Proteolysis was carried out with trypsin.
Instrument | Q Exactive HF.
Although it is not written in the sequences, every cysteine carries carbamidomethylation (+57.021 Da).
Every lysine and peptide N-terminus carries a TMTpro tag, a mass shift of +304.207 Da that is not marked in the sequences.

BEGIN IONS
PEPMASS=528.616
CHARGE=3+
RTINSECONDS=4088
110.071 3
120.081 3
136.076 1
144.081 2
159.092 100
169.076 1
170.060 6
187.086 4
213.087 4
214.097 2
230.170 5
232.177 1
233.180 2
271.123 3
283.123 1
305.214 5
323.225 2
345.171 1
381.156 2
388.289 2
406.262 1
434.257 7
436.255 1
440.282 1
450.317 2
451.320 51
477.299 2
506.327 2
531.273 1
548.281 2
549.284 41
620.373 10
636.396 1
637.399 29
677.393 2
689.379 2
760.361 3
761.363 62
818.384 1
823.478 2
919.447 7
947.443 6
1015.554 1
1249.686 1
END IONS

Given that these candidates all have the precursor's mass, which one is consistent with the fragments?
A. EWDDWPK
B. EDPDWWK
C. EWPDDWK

EDPDWWK (B). A count of matched b and y ions gives 2 for A, 7 for B and 4 for C.

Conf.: very strong, 99%
Fragment annotation: 159.09 immonium W | 761.36 b_4 | 451.32 y_1 | 549.28 b_2 | 637.40 y_2 | 620.37 y_2-NH3 | 434.26 b_1 | 919.45 a_5 | 947.44 b_5 | 305.21 cleaved tag | 213.09 DP internal | 823.48 y_3 | 531.27 b_2-H2O | 406.26 a_1